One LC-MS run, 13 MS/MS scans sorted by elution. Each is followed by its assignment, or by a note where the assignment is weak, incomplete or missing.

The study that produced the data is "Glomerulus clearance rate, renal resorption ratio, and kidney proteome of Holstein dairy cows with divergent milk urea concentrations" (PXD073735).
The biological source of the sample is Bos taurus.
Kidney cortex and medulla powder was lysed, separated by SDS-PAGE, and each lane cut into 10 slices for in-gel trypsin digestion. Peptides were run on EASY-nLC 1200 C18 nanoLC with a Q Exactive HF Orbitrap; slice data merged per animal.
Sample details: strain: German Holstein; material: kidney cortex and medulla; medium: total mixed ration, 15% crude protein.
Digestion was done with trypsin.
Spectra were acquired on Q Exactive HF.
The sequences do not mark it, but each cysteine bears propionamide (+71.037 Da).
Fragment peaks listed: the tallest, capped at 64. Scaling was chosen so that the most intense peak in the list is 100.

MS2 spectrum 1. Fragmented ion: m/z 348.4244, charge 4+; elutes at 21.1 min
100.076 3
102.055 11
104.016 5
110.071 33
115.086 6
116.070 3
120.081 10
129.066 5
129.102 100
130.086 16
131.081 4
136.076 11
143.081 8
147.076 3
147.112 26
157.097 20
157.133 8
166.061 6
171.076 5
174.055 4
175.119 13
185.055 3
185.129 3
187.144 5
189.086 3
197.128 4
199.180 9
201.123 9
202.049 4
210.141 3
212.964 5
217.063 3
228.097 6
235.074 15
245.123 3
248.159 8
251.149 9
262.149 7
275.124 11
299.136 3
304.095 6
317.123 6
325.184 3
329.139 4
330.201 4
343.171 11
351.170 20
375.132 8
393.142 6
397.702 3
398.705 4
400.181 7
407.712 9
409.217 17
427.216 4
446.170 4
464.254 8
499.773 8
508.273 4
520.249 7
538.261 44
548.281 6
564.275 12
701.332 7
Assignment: M[+15.9949]SSAALIHH[+15.9949]YTK
How sure: 0.30
Could also be: M[+15.9949]SSAALIH[+15.9949]HYTK (0.30); anything else (0.40)
The fragments leave the site open.
Observed mass: 1389.668 Da
Ion assignments (best match):
y1: 147.112
y2: 248.159
y4: 564.275
y5: 701.332
y5^2: 351.170
y6^2: 407.712
y7^2: 464.254
y8^2: 499.773
b2: 235.074
b4: 393.142
y1-H2O: 129.102
y1-NH3: 130.086
y2-NH3^2: 116.070
y6-H2O^2: 398.705
b2-CH4SO: 171.076
b2-H2O: 217.063
b3-H2O: 304.095
b4-H2O: 375.132
b5-CH4SO: 400.181
b5-H2O: 446.170
imm(H): 110.071
imm(Y): 136.076

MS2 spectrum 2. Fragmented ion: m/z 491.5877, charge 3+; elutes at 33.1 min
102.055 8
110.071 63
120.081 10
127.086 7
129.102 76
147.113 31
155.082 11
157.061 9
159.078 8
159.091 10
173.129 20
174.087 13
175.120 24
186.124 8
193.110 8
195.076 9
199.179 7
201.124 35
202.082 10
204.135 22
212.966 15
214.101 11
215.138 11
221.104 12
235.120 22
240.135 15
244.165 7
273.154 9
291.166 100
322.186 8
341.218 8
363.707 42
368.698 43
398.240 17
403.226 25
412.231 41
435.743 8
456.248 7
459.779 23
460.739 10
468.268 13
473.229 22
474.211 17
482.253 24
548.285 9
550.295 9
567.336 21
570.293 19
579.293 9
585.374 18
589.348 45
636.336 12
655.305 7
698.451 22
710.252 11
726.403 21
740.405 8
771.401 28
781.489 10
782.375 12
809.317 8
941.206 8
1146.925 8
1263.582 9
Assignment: NSLEEKPFEGPPK at M+1
How sure: 0.90
Could also be: none in contention
Calculated monoisotopic mass: 1470.7355 Da
Intensity explained: 20%
Observed mass: 1471.741 Da (M+1 peak)
Ion assignments:
y1: 147.113
y2: 244.165
y3: 341.218
y4: 398.240
y7: 771.401
y10^2: 579.293
b2: 202.082
y1-H2O: 129.102
y10-H2O^2: 570.293
a2: 174.087
imm(E): 102.055
imm(F): 120.081

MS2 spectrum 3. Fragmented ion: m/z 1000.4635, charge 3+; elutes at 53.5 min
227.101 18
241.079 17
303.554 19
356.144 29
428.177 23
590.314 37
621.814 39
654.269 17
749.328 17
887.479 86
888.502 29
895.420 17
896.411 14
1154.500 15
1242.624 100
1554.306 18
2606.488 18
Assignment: SPENPELQMQQESQEPEEPSLGGTEVK at M+2
How sure: 0.90
Could also be: none in contention
Calculated monoisotopic mass: 2996.3557 Da
Intensity explained: 74%
Protein match: Actin filament-associated protein 1-like 2 (AFAP1L2, Q17R10)
Observed mass: 2998.369 Da (M+2 peak)
Ion assignments:
y6: 590.314
y9: 887.479
y12: 1242.624
y12^2: 621.814
b4: 428.177
b6: 654.269
b8: 895.420
b10: 1154.500
int(PE): 227.101
int(EPE): 356.144

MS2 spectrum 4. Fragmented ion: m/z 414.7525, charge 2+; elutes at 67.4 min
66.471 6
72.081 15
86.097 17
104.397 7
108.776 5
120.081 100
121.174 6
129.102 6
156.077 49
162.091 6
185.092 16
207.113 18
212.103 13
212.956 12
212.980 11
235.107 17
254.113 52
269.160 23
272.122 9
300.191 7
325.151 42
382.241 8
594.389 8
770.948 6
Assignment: FSVLLLH
How sure: 0.95
Could also be: none in contention
Calculated monoisotopic mass: 827.4905 Da
Intensity explained: 55%
Protein match: Putative protein-lysine deacylase ABHD14B (ABHD14B, A7YY28)
Observed mass: 827.490 Da
Ion assignments:
y1: 156.077
y2: 269.160
y3: 382.241
b2: 235.107
a2: 207.113
int(SVL): 300.191
imm(V): 72.081
imm(L/I): 86.097
imm(F): 120.081

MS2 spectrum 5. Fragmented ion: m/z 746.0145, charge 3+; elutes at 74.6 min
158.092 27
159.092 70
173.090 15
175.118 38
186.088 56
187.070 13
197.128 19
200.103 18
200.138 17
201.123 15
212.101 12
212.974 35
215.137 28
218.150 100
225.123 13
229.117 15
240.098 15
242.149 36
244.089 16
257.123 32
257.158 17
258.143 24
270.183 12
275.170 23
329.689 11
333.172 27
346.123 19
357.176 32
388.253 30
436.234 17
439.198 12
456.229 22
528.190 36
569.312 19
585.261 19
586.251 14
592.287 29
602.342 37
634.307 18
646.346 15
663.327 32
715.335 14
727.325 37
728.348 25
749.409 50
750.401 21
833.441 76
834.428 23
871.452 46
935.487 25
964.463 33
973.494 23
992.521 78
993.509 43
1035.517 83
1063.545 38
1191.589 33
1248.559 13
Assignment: NAAQAEQDQDTAGWFDVLQK at M+1
How sure: 0.95
Could also be: none in contention
Calculated monoisotopic mass: 2234.0240 Da
Intensity explained: 32%
Protein match: Huntingtin (HTT, E1B8E7)
Observed mass: 2235.022 Da (M+1 peak)
Ion assignments:
y2: 275.170
y3: 388.253
y5: 602.342
y6: 749.409
y7: 935.487
y8: 992.521
y9: 1063.545
b2: 186.088
b3: 257.123
b6: 585.261
y2-H2O: 257.158
y2-NH3: 258.143
b3-NH3: 240.098
b5-NH3: 439.198
a2: 158.092
imm(W): 159.092

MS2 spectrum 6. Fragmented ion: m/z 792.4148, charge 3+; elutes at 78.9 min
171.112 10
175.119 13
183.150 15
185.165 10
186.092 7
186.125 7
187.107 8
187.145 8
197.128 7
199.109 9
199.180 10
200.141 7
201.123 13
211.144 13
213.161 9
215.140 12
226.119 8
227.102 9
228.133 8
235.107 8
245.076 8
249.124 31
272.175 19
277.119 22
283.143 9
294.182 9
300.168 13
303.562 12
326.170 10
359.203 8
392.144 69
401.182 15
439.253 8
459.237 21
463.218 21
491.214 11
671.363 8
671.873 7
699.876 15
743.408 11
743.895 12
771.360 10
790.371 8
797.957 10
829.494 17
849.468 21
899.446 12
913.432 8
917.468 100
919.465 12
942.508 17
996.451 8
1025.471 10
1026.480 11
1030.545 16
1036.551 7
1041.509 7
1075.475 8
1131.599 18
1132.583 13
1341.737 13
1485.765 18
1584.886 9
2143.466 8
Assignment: FEDVWIVSGPLTLPQTGSDGKK at M+1
How sure: 0.99
Could also be: none in contention
Calculated monoisotopic mass: 2373.2216 Da
Intensity explained: 67%
Protein match: Nuclease EXOG, mitochondrial (EXOG, E1BAZ9)
Observed mass: 2374.223 Da (M+1 peak)
Ion assignments:
y9: 917.468
y9^2: 459.237
y10: 1030.545
y11: 1131.599
y13: 1341.737
y13^2: 671.363
y14^2: 699.876
y15: 1485.765
y15^2: 743.408
y16: 1584.886
y17^2: 849.468
y18^2: 942.508
b2: 277.119
b3: 392.144
b4: 491.214
b6: 790.371
y9-H2O: 899.446
a2: 249.124
a4: 463.218
int(PL-CO): 183.150
int(IV-CO): 185.165
int(GK): 186.125
int(VS): 187.107
int(LT-CO): 187.145
int(LT-H2O): 197.128
int(PL): 211.144
int(IV): 213.161
int(LT): 215.140
int(PQ): 226.119
int(ED): 245.076
int(WI-CO): 272.175
int(WI): 300.168
int(DVW): 401.182

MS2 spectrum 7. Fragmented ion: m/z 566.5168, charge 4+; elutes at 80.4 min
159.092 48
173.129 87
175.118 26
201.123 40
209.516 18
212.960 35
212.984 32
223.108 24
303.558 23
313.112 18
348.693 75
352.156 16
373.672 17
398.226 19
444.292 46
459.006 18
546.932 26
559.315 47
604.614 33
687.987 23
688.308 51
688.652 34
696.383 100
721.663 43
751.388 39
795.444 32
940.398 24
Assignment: VTSYCHETMTGWVHDVLGR at M+1
How sure: 0.90
Could also be: none in contention
Calculated monoisotopic mass: 2261.0358 Da
Intensity explained: 62%
Observed mass: 2262.038 Da (M+1 peak)
Ion assignments:
y1: 175.118
y4: 444.292
y5: 559.315
y6: 696.383
y6^2: 348.693
y7: 795.444
y7^2: 398.226
y15^3: 604.614
y17^3: 687.987
y18^3: 721.663
b2: 201.123
a2: 173.129
imm(W): 159.092

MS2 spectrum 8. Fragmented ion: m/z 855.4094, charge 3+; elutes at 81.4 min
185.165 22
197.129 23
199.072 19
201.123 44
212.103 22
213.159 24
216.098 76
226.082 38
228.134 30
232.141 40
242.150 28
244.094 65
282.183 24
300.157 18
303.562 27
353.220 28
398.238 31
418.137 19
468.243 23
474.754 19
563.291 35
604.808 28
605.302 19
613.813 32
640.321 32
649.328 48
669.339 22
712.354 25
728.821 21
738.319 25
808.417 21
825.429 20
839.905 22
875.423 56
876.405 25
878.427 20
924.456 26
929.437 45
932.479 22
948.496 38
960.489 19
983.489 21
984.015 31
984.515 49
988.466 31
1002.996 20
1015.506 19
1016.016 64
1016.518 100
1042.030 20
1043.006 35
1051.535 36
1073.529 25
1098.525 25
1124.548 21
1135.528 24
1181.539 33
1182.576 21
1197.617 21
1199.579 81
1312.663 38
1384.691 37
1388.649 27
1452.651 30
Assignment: NECDPALALLSDYVLHNSNTM[+15.9949]R at M+1
How sure: 0.85
Could also be: anything else (0.15)
Calculated monoisotopic mass: 2562.1843 Da
Intensity explained: 38%
Protein match: 26S proteasome non-ATPase regulatory subunit 2 (PSMD2, P56701)
Observed mass: 2563.206 Da (M+1 peak)
Ion assignments:
y3^2: 212.103
y6: 738.319
y8: 988.466
y12: 1452.651
y14^2: 839.905
y15^2: 875.423
y18^2: 1016.016
y19^2: 1073.529
b2: 244.094
b3: 418.137
y8-CH4SO: 924.456
y12-CH4SO: 1388.649
y18-CH4SO^2: 984.015
b2-H2O: 226.082
b11-NH3: 1181.539
a2: 216.098
int(PALA): 353.220
y18-CH4SO^2 isotope: 984.515
y18^2 isotope: 1016.518

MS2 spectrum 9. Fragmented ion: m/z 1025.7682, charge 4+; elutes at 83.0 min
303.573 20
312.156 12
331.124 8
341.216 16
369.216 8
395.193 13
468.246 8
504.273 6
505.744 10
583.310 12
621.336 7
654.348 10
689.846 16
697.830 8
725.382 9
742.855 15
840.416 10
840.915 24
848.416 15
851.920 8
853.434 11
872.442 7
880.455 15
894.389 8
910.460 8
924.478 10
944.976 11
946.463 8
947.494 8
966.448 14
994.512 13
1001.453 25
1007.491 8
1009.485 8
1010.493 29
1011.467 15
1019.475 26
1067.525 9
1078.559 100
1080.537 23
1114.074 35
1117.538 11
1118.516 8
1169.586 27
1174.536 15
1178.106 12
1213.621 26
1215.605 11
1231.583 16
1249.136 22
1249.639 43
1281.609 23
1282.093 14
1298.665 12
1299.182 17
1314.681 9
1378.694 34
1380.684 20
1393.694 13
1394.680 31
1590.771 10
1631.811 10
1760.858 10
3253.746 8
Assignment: GLLSDSMTDVPVDTAVAAQAPAVEGLTETEAEELRAELAK at M+2
How sure: 0.90
Could also be: none in contention
Calculated monoisotopic mass: 4097.0362 Da
Intensity explained: 40%
Protein match: TPD52 like 2 (TPD52L2, A0A3Q1MQD7)
Observed mass: 4099.044 Da (M+2 peak)
Ion assignments:
y16^2: 880.455
y17^2: 944.976
y18^2: 994.512
y20^2: 1078.559
y21^2: 1114.074
y22^2: 1178.106
y23^2: 1213.621
y24^2: 1249.136
y25^2: 1298.665
b10: 1019.475
b12: 1215.605
y22-NH3^2: 1169.586
b5-H2O: 468.246
b10-H2O: 1001.453
int(DVP): 312.156
int(PVDTAV): 583.310
y24^2 isotope: 1249.639

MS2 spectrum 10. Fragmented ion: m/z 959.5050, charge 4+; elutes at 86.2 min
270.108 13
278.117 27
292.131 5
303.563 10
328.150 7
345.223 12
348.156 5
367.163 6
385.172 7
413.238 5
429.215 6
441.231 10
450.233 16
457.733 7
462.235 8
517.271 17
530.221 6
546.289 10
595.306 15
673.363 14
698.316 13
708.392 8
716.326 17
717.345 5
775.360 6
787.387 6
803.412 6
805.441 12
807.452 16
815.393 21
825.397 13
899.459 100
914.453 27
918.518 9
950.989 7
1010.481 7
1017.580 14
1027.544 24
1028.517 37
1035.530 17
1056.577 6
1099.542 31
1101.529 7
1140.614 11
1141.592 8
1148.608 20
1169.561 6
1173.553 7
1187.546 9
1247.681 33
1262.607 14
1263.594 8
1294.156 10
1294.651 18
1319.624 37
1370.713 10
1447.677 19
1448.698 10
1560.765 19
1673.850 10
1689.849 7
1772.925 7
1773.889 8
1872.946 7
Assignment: TEPLPGETPLLVPGDPYSVVVLLQGYAEPEGVGDAVR at M+1
How sure: 0.99
Could also be: none in contention
Calculated monoisotopic mass: 3832.9775 Da
Intensity explained: 61%
Observed mass: 3833.991 Da (M+1 peak)
Ion assignments:
y3: 345.223
y5: 517.271
y7: 673.363
y9: 899.459
y9^2: 450.233
y10: 1028.517
y11: 1099.542
y12: 1262.607
y13: 1319.624
y14: 1447.677
y15: 1560.765
y16: 1673.850
y17: 1772.925
y25^2: 1294.156
b3: 328.150
b4: 441.231
b6: 595.306
b8: 825.397
b10: 1035.530
b11: 1148.608
b12: 1247.681
y10-H2O: 1010.481
a4: 413.238
int(PGD): 270.108
int(GYA): 292.131
int(PYS): 348.156
int(PGDP): 367.163
int(PGET): 385.172
int(LQGY): 462.235
int(PGDPY): 530.221
int(PYSVV): 546.289
y25^2 isotope: 1294.651

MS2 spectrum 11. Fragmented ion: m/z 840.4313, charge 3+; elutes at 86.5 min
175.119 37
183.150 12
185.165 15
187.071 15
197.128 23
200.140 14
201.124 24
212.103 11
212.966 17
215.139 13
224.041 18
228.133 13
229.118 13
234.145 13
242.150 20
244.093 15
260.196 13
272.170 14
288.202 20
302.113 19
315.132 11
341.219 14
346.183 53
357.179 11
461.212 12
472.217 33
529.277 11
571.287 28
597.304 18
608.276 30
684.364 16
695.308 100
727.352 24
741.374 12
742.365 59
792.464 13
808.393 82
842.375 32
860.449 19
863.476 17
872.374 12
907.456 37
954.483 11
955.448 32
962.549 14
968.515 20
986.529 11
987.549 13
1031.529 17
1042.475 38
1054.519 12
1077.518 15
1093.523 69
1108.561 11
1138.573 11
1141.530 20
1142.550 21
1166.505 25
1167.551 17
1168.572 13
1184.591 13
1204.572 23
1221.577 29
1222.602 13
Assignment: AVWDVLGNLSEIQGEVLSFDGNR at M+1
How sure: 0.90
Could also be: none in contention
Calculated monoisotopic mass: 2517.2500 Da
Intensity explained: 48%
Protein match: BAG family molecular chaperone regulator 5 (BAG5, Q2TA08)
Observed mass: 2518.272 Da (M+1 peak)
Ion assignments:
y1: 175.119
y3: 346.183
y4: 461.212
y5: 608.276
y6: 695.308
y7: 808.393
y8: 907.456
y10: 1093.523
y11: 1221.577
b4: 472.217
b5: 571.287
b6: 684.364
b9: 968.515
b11: 1184.591
b11-NH3: 1167.551
int(GE): 187.071
int(NL-CO): 200.140
int(LS): 201.124
int(NL): 228.133
int(EV): 229.118
int(IQ): 242.150
int(WD): 302.113

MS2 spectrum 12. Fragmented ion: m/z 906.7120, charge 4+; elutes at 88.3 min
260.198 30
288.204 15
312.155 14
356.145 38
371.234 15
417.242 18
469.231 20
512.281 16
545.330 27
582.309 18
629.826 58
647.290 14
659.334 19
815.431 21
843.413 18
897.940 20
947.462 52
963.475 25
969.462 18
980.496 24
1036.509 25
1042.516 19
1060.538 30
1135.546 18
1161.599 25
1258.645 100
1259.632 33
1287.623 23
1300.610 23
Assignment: LSPEELLLQWVNYHLTNAGWPTISNFSHDIK at M+1
How sure: 0.35
Could also be: LSPEELLLQWVN[+0.9840]YHLTNAGWPTISNFSHDIK (0.10); LSPEELLLQWVNYHLTN[+0.9840]AGWPTISNFSHDIK (0.10); anything else (0.45)
A deamidated peptide is hard to tell from a heavier isotope of the unmodified one.
Observed mass: 3622.819 Da (M+1 peak)
Ion assignments (best match):
y2: 260.198
y4: 512.281
y8: 947.462
y9: 1060.538
y10: 1161.599
y11: 1258.645
y11^2: 629.826
y7-NH3: 843.413
int(PEE): 356.145
int(PEEL): 469.231

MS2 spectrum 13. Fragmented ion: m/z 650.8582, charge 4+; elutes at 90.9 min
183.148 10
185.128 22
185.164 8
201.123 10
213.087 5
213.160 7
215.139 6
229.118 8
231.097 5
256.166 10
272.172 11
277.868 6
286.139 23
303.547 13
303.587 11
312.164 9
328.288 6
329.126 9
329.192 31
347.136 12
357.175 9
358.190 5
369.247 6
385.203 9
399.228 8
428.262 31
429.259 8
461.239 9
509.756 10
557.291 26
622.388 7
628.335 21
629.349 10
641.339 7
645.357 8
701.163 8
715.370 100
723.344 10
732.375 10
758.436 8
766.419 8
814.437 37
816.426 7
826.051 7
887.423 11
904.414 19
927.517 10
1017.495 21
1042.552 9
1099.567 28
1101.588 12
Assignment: MSQPIPSYLIALAIGDLVSAEVGPR at M+3
How sure: 0.99
Could also be: none in contention
Calculated monoisotopic mass: 2596.3935 Da
Intensity explained: 74%
Observed mass: 2599.404 Da (M+3 peak)
Ion assignments:
y2: 272.172
y3: 329.192
y4: 428.262
y5: 557.291
y6: 628.335
y7: 715.370
y7^2: 358.190
y8: 814.437
y9: 927.517
y10: 1042.552
y11: 1099.567
b3: 347.136
b8: 904.414
b9: 1017.495
y3-NH3: 312.164
b3-H2O: 329.126
b7-H2O: 723.344
int(IA): 185.128
int(LV-CO): 185.164
int(DL-CO): 201.123
int(LV): 213.160
int(DL): 229.118
int(ALA): 256.166
int(IGD): 286.139
int(AIGD): 357.175
int(IALA): 369.247
int(GDLV): 385.203
int(IPSY): 461.239
int(PSYLIA): 645.357